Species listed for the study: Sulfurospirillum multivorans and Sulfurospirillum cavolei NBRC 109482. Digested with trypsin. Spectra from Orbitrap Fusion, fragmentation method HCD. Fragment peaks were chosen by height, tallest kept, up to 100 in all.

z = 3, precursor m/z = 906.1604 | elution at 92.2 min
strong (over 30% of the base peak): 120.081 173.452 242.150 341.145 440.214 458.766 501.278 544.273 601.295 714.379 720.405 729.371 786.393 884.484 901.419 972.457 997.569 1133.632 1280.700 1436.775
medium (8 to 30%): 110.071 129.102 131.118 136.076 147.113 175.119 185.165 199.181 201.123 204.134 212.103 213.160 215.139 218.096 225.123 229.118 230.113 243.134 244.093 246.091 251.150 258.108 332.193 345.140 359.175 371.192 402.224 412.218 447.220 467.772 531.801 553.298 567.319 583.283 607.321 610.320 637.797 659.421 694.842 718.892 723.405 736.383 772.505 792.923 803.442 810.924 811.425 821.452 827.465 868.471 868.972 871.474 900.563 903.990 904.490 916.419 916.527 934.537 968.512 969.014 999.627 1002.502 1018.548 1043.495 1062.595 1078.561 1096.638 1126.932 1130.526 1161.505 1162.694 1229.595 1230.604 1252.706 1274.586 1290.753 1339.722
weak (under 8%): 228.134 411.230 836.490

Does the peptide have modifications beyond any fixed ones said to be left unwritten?
Yes, specifically deamidation on N22.

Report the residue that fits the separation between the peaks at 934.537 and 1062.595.
Taking the difference yields 128.058, in agreement with glutamine (Q), residue mass 128.059.

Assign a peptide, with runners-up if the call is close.
HLLENITLQAFPNEVLGLIGPN(deam)GAGK, firm, 98%

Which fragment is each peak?
y7	601.295
b11	1280.700
y10	884.484
internal PNE	341.145
b10	1133.632
y8	714.379
internal LQ	242.150
Imm-F	120.081
y6	544.273
y15	1436.775
y11	997.569
internal PNEV	440.214
b6	720.405
b8-H2O^2	458.766
b10^2	567.319
b7	821.452
b8	934.537
b7-H2O^2	402.224
y4	332.193
b7-H2O	803.442
y5	447.220
b9	1062.595
internal PN	212.103
internal FPN	359.175
b14^2+i	811.425
b14^2	810.924
y15^2	718.892
y1-H2O	129.102
b2	251.150
internal PNEVL	553.298
y12	1096.638
b8-H2O	916.527
internal IT	215.139
y1	147.113
internal EN	244.093
y9	827.465
internal PNEVLG	610.320
a11	1252.706
internal EV	229.118
internal VL	213.160
internal LE	243.134
internal LE-H2O	225.123
internal EV-CO	201.123
y2	204.134
y14	1339.722
b9^2	531.801
b5	607.321
internal VL-CO	185.165
b8^2	467.772
Imm-H	110.071
b7^2	411.230
internal NI	228.134